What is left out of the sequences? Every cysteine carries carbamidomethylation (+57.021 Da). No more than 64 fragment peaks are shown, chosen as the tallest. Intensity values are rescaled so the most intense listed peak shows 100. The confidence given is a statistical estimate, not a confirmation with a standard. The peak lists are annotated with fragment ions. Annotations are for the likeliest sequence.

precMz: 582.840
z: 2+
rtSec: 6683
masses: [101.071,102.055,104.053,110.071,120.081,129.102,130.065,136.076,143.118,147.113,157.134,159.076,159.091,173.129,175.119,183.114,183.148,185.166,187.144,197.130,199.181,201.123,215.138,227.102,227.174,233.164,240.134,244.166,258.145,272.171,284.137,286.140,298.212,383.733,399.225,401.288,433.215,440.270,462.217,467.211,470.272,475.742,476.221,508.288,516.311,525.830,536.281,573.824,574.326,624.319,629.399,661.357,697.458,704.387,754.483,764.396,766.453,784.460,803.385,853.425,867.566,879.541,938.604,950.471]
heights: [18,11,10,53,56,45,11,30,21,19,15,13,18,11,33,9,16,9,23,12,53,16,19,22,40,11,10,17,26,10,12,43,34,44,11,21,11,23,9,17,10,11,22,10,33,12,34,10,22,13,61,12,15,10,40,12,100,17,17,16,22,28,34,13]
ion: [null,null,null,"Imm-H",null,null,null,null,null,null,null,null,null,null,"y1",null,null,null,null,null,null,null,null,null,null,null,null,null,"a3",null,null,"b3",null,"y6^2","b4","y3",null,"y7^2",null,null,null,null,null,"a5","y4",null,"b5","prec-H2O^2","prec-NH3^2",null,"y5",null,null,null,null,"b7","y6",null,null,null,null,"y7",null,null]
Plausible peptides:
* N[Deamidated]GLLHIDLLR (50%)
* N[Deamidated]GLLHIDLIR (50%)
Neutral mass: 1163.665 Da

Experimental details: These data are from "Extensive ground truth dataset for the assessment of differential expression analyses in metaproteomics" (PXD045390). The protein sample was treated with trypsin for digestion. The peptide ions were fragmented by HCD; the mass spectrometer was Orbitrap Exploris 480.